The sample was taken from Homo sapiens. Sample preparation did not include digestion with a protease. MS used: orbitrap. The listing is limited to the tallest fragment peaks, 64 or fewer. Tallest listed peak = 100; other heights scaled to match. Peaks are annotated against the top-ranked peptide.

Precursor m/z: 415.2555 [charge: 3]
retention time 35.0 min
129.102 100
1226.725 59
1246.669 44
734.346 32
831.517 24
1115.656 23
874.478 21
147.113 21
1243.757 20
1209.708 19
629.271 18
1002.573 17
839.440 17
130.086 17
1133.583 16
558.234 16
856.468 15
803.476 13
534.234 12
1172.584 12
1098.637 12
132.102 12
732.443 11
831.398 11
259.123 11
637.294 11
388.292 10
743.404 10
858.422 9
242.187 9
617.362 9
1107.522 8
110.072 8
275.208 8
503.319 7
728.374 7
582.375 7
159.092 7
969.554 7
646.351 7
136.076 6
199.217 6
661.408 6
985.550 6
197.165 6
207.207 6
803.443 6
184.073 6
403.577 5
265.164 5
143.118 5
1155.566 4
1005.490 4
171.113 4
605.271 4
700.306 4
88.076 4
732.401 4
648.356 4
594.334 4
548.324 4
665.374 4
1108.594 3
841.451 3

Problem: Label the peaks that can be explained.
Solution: y1-H2O = 129.102, y1-NH3 = 130.086, y1 = 147.113, Imm-W = 159.092, b2 = 242.187, y2 = 275.208, y3 = 388.292, y4 = 503.319, y5 = 617.362, y6 = 803.443, b7-NH3 = 839.440, b7 = 856.468, y7 = 874.478, b8 = 969.554, y8-NH3 = 985.550, y8 = 1002.573, y9-NH3 = 1098.637, y9 = 1115.656, p = 1243.757

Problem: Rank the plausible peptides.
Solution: KLKAWNDIKK - very high

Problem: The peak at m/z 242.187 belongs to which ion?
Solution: Peak m/z 242.187 -> b2: the first 2 residues (KL), charge 1+.

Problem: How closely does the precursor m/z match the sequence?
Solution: m/z calculated: 415.2556. Resulting error: -0.1 ppm.

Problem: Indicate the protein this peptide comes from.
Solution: Large ribosomal subunit protein uL4 (RPL4, P36578), residues 173 to 182.

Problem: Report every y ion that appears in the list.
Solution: y1, y2, y3, y4, y5, y6, y7, y8 and y9.